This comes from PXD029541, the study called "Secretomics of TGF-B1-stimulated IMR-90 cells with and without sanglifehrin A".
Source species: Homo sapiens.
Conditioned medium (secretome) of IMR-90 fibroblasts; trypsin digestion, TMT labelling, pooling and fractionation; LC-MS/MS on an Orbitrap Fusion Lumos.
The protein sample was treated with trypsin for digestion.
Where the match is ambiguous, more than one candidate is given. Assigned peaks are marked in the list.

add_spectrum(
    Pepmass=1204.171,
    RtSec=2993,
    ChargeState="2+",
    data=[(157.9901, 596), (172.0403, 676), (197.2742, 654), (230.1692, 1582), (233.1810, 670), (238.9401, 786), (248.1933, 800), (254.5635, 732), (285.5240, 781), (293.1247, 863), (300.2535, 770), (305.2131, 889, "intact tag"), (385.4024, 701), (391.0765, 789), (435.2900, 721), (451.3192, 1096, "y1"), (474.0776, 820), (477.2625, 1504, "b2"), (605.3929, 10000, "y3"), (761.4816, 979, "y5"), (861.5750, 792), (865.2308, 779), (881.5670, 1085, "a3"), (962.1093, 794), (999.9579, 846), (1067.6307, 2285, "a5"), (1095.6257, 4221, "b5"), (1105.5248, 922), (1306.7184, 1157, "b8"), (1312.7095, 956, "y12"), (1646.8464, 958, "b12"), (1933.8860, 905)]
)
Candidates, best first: {"[+304.2071]-GDK[+304.2071]GEPGGPGADGVPGK[+304.2071]": "fairly high, 90%"}
Calculated mass: 2406.3325 Da; Matched intensity: 60%; Cleavages seen: 6 of 16; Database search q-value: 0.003; From protein: Collagen alpha-1(III) chain (COL3A1, P02461); Protein positions: 741-757; Taxon: Homo sapiens; Measured neutral mass: 2406.327 Da; Order not fixed by the main ion series: G1-D2, K3-E5, P6-G8, P9-D12, G13-V14, P15-G16